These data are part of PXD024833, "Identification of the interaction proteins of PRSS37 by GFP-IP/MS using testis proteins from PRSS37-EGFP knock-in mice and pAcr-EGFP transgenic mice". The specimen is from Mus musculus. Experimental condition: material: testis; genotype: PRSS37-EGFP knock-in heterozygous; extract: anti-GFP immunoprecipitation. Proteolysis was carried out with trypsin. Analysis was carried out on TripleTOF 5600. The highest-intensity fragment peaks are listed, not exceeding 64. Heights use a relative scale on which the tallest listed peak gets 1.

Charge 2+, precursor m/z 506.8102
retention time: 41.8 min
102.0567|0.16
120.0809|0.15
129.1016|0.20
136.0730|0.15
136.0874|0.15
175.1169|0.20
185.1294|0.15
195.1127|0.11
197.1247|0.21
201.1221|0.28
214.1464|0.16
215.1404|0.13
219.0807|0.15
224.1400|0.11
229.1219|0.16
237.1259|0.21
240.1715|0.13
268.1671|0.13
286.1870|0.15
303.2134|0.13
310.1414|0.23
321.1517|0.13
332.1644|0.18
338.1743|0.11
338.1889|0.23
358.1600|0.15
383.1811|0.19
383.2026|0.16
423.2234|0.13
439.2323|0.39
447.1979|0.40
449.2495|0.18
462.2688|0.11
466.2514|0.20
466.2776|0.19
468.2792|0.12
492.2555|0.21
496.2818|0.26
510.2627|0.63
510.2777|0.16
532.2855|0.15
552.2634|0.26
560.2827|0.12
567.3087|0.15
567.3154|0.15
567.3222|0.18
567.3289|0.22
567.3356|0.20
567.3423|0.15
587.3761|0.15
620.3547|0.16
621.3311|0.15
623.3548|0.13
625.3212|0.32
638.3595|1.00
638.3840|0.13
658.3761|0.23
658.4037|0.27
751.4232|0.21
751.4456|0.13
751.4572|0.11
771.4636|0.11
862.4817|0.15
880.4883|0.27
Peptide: QLIPVSSLR
Est. probability: 90%
Modified residues: none
Monoisotopic mass: 1011.6077 Da
Precursor mass error: -1.8 ppm
Explained intensity: 7%
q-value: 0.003
Protein: Nuclear pore membrane glycoprotein 210-like (Nup210l, Q9D2F7)
Protein positions: 782-790
Taxon: Mus musculus
Precursor neutral mass: 1011.606 Da
What each peak is:
mz,ion
175.1169,y1
224.1400,b2-H2O
462.2688,y4
638.3840,b6
658.3761,y6
771.4636,y7